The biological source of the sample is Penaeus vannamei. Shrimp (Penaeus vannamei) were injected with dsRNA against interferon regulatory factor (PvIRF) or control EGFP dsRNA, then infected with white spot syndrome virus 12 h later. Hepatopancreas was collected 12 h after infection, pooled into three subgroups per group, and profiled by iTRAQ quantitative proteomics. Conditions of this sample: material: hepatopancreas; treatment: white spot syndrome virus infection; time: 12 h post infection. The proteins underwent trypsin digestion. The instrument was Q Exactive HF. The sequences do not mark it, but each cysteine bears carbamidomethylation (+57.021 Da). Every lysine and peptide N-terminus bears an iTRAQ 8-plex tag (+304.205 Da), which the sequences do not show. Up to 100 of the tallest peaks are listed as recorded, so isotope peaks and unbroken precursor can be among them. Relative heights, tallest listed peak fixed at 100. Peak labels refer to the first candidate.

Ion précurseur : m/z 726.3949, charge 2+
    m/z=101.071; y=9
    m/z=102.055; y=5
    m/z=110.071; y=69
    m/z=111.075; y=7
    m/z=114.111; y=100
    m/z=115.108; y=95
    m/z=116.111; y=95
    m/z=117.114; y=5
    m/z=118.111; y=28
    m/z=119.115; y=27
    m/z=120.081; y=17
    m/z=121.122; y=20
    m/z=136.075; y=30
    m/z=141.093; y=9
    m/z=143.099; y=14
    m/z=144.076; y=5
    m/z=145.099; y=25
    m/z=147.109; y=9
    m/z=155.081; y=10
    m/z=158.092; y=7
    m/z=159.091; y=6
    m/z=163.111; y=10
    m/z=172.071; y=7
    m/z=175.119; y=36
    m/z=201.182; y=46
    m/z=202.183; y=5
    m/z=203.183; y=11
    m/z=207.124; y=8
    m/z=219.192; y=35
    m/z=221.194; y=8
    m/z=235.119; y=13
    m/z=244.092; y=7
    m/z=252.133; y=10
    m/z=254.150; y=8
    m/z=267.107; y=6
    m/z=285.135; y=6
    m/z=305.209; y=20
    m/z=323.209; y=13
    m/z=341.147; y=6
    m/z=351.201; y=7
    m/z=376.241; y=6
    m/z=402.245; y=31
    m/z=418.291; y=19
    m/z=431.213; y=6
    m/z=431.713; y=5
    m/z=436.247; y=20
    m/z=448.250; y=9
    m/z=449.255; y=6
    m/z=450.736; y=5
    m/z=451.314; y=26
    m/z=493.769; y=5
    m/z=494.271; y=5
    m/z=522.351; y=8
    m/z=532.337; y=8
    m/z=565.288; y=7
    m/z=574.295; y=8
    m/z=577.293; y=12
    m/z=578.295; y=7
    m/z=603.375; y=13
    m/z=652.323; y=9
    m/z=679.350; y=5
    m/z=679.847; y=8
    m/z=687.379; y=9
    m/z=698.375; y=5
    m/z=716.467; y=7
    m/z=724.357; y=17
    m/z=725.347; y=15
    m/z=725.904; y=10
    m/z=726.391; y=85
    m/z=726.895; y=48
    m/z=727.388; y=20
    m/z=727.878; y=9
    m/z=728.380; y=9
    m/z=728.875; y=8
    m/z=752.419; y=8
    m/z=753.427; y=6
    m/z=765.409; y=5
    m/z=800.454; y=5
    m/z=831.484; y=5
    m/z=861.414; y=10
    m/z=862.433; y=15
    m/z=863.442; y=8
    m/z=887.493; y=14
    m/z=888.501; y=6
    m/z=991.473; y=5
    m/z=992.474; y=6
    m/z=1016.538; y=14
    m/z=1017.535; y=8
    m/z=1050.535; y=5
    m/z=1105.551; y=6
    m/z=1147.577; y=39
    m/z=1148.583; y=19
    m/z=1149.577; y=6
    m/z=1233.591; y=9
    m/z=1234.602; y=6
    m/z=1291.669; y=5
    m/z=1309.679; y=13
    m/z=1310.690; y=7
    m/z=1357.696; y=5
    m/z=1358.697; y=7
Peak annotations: 175.119 y1 +R, 402.245 y3 +NL, 574.295 y5 +GD, 687.379 y6 +L, 800.454 y7 +I, 887.493 y8 +S, 1016.538 y9 +E, 436.247 b1 +M, 565.288 b2 +E, 652.323 b3 +S, 765.409 b4 +I, 1050.535 b7 +LGD, 158.092 y1-NH3, 1147.577 b8-NH3, 726.391 p++, 102.055 Imm-E, 114.111 reporter, 115.108 reporter, 116.111 reporter, 117.114 reporter, 118.111 reporter, 119.115 reporter, 121.122 reporter, 726.895 p++ isotope, 888.501 y8 isotope, 1017.535 y9 isotope, 1148.583 b8-NH3 isotope, 1149.577 b8-NH3 2nd isotope
Sequence: MESILGDNLR - 99%
Mass error: -0.3 ppm
Protein: HEAT repeat-containing protein 1 (C7M84_010007, A0A3R7P072)
Protein's organism: Penaeus vannamei
Residues whose order the peaks leave open: G6-D7, N8-L9